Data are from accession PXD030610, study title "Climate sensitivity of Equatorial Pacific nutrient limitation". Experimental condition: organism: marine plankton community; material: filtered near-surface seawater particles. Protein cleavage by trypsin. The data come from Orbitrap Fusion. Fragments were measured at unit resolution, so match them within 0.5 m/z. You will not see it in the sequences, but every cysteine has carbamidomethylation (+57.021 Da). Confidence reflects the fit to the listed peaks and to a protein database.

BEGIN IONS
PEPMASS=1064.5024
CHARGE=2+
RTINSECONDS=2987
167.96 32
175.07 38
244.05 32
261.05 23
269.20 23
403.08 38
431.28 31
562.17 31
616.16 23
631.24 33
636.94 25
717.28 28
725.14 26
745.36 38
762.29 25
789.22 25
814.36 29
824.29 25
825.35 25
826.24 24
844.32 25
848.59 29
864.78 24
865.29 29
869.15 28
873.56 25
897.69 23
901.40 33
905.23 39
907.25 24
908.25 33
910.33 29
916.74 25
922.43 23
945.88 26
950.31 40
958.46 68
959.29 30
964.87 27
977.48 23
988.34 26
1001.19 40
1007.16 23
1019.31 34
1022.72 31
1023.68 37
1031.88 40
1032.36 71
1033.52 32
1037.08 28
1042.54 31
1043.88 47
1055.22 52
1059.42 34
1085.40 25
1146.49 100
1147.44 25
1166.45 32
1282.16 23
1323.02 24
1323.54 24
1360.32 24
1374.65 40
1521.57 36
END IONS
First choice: YGADTVM[+15.9949]DLSTGGVNLDEVR
Estimated probability: 0.99
Alternatives: none found
Modified residues: oxidation on M7; Calculated monoisotopic mass: 2126.9790 Da; Precursor mass error: +5.3 ppm; Backbone bonds with an ion: 12 of 19; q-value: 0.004; Precursor neutral mass: 2126.990 Da; Stretches of unproven order: Y1-V6, L16-D17, E18-V19
Fragment ions: 175.07: y1, 403.08: y3, 631.24: y5, 745.36: y6, 844.32: y7, 901.40: y8, 958.46: y9, 1059.42: y10, 1146.49: y11, 1374.65: y13, 1521.57: y14, 869.15: b8, 1055.22: p-H2O++, 959.29: y9 isotope, 1147.44: y11 isotope